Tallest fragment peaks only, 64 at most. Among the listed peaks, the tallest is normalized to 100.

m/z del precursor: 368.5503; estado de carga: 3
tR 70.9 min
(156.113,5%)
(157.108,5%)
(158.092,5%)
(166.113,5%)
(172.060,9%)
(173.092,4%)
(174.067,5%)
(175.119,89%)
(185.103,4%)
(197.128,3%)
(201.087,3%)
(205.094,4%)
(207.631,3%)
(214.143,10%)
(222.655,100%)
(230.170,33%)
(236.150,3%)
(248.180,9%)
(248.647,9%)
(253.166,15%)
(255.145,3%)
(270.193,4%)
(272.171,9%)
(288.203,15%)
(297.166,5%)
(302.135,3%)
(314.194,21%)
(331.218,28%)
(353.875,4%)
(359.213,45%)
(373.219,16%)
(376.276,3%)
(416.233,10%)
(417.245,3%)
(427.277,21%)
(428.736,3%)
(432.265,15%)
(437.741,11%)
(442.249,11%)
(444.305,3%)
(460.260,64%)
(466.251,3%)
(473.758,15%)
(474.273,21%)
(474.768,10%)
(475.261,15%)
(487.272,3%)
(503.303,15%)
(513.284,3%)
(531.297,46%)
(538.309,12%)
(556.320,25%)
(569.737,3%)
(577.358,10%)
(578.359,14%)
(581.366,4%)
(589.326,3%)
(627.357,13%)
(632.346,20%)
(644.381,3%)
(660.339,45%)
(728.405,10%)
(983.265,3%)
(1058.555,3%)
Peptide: [TMT6plex]-ETAEIRR
Certainty: 99%
Molecular formula: C43[13C]4H83N14[15N]O15
Monoisotopic mass: 1102.6298 Da
Precursor mass error: -0.6 ppm
Intensity explained: 73%
Cleavages seen: 6 of 6
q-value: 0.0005
Order not fixed by the main ion series: none
Fragment ions: 222.655 is y3^2+ | 175.119 is y1 | 460.260 is b2 | 531.297 is b3 | 359.213 is b1 | 660.339 is b4 | 230.170 is tag ion | 331.218 is y2 | 556.320 is y4-NH3 | 314.194 is y2-NH3 | 427.277 is y3-NH3 | 632.346 is a4 | 373.219 is y6^2+ | 503.303 is a3 | 432.265 is a2 | 627.357 is y5-NH3 | 442.249 is b2-H2O | 728.405 is y6-NH3 | 214.143 is y3-NH3^2+ | 158.092 is y1-NH3 | 157.108 is y1-H2O | 166.113 is y2^2+ | 173.092 is int(TA) | 270.193 is int(IR) | 513.284 is b3-H2O | 302.135 is int(TAE) | 444.305 is y3 | 644.381 is y5 | 201.087 is int(AE)

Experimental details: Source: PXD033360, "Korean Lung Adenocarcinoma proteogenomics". organism=Homo sapiens. The sample: material: lung tissue; clinical group: never-smoker lung adenocarcinoma without EGFR or ALK alteration; extract: tryptic peptides, high-pH reversed-phase fraction, global proteome; fraction: 10. For digestion, trypsin was used. Data were collected with HCD fragmentation on Q Exactive.